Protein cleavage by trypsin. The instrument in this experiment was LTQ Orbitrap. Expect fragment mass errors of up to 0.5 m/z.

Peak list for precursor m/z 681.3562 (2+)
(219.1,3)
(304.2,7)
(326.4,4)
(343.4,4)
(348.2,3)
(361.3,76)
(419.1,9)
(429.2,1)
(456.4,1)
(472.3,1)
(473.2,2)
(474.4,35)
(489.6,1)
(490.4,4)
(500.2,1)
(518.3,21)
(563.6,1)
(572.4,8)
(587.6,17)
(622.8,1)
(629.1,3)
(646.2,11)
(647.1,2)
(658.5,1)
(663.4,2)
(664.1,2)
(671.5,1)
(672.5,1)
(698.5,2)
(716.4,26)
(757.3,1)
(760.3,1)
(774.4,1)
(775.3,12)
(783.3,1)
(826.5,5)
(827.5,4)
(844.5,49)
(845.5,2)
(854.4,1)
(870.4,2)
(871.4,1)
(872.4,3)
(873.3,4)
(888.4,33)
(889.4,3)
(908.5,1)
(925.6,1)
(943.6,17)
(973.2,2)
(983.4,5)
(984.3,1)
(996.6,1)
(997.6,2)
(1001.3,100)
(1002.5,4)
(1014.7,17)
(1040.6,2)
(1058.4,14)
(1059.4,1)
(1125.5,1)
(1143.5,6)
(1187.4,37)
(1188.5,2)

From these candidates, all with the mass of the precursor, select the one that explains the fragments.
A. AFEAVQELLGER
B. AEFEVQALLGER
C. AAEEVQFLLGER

AFEAVQELLGER, candidate A.

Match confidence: almost certain, 99%
Assigned peaks: 219.1 (b_2), 304.2 (y_2), 343.4 (y_3-H2O), 348.2 (b_3), 361.3 (y_3), 419.1 (b_4), 474.4 (y_4), 490.4 (a_5), 518.3 (b_5), 572.4 (y_10++), 587.6 (y_5), 646.2 (b_6 or y_11++), 698.5 (y_6-H2O), 716.4 (y_6), 775.3 (b_7), 826.5 (y_7-H2O), 844.5 (y_7), 845.5 (y_7 isotope), 888.4 (b_8), 889.4 (b_8 isotope), 943.6 (y_8), 983.4 (b_9-H2O), 984.3 (b_9-H2O isotope), 1001.3 (b_9), 1002.5 (b_9 isotope), 1014.7 (y_9), 1058.4 (b_10), 1059.4 (b_10 isotope), 1143.5 (y_10), 1187.4 (b_11), 1188.5 (b_11 isotope)